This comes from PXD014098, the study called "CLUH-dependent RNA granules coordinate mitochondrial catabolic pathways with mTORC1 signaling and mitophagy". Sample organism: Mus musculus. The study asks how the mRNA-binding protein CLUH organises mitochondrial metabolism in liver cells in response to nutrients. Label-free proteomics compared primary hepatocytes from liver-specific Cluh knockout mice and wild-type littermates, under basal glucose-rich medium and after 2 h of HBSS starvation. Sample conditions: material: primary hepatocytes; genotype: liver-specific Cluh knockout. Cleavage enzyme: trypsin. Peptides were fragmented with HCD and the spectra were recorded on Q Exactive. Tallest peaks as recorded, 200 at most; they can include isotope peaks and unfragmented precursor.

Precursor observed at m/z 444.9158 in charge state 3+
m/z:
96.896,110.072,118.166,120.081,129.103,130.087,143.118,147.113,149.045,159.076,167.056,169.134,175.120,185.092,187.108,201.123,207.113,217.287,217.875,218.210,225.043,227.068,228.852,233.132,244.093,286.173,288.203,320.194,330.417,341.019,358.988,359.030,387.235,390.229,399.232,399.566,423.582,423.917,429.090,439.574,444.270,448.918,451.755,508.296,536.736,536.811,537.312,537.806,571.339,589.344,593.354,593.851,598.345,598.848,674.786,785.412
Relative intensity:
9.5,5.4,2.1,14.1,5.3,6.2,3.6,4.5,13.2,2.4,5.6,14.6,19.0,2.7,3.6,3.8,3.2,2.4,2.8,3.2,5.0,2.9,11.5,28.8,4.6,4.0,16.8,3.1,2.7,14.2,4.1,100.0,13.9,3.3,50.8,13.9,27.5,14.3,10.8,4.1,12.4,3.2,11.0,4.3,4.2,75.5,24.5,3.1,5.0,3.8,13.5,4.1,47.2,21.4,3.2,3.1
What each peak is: 536.81: y9 2+, 399.23: y3-H2O, 233.13: a2, 423.58: precursor-CH4SO 3+, 537.31: y9 2+ M+1, 175.12: y1, 288.20: y2, 423.92: precursor-CH4SO 3+ M+1, 387.24: y6 2+, 593.35: y10 2+, 451.76: y7 2+, 508.30: y8 2+, 593.85: y10 2+ M+1
ID: M[Oxidation]IGLESLRELR
Certainty: high, 99%
Formula: C56H101N17O18S
Monoisotopic mass: 1331.7231 Da
Mass error: +1.8 ppm
Matched intensity: 43%
Cleavages seen: 7 of 10
Protein match: Volume-regulated anion channel subunit LRRC8D (Lrrc8d, Q8BGR2)
Position in protein: 579-589
Protein's organism: Mus musculus
Residues whose order the peaks leave open: S6-E9